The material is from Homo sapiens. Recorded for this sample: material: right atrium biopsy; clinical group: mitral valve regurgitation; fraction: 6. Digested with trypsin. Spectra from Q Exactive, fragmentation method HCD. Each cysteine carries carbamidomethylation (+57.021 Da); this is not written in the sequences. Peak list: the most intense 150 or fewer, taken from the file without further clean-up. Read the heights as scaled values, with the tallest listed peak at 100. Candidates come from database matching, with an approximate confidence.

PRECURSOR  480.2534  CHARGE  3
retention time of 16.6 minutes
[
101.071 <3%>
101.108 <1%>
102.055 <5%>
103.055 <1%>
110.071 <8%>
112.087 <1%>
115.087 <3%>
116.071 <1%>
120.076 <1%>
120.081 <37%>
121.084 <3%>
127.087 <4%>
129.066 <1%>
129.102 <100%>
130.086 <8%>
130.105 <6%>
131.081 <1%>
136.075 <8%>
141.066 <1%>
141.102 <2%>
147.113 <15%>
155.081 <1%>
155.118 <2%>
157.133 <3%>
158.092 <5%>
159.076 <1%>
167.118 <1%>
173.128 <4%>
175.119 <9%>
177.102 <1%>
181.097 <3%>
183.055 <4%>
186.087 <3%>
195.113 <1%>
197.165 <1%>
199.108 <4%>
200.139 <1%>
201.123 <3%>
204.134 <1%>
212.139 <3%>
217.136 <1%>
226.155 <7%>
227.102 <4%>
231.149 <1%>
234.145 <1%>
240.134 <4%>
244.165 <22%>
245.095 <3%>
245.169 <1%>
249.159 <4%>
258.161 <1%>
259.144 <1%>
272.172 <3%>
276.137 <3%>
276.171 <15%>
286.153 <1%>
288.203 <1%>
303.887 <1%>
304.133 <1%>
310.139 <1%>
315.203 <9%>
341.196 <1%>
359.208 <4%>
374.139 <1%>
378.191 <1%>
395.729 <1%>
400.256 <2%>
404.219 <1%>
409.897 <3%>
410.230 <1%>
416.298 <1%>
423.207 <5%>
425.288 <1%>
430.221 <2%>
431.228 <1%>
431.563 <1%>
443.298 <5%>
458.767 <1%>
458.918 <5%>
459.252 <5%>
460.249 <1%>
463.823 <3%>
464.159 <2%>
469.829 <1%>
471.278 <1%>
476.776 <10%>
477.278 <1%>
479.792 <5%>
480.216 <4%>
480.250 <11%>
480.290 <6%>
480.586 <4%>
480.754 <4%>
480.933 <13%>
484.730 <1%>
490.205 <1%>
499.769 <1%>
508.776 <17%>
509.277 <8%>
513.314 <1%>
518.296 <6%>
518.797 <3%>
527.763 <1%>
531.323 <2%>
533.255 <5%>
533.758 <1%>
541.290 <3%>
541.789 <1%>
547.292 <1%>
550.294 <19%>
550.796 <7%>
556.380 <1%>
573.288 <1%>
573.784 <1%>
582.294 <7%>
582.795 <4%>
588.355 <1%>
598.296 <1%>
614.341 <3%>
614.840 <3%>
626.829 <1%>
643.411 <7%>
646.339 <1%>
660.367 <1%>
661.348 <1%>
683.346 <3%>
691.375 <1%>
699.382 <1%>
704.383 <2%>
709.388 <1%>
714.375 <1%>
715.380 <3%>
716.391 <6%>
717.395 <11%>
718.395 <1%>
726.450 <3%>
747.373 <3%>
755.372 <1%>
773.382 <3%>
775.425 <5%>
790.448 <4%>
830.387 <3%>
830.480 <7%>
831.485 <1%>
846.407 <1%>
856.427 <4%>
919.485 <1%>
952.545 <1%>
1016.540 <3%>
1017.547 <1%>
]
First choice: FKM[+15.9949]PEM[+15.9949]SIKAPK, probability 99%
Mods: oxidation on M3 and oxidation on M6 | Precursor error: +1.6 ppm | Matched intensity: 60% | Bond coverage: 11 of 11 | Taxon: Homo sapiens | Residues the ladder does not order: none
Assigned peaks: y1 147.113; y2 244.165; y3 315.203; y4 443.298; y5 556.380; y6 643.411; y7 790.448; y7^2 395.729; y8 919.485; y8^2 460.249; y9 1016.540; y9^2 508.776; y10^2 582.294; y11^2 646.339; y11^3 431.228; b2 276.171; b3 423.207; b10^2 598.296; y1-18 129.102; y1-17 130.086; y2-18 226.155; y4-18 425.288; y7-64 726.450; y9-64 952.545; y9-64^2 476.776; y9-18^2 499.769; y10-64^2 550.294; y10-18^2 573.288; y11-64^2 614.341; b2-18 258.161; b2-17 259.144; b3-64 359.208; precursor-64^3 458.918; precursor^3 480.250; int(M[+15.9949]PE) 374.139; int(SIKA) 400.256; imm K 101.108; imm E 102.055; imm F 120.081; imm F M+1 121.084; y1-18 M+1 130.105; y2 M+1 245.169; y11^3 M+1 431.563; precursor-64^3 M+1 459.252; y9-64^2 M+1 477.278; precursor^3 M+1 480.586; y9^2 M+1 509.277; y10-64^2 M+1 550.796; y10^2 M+1 582.795; y11-64^2 M+1 614.840; y9 M+1 1017.547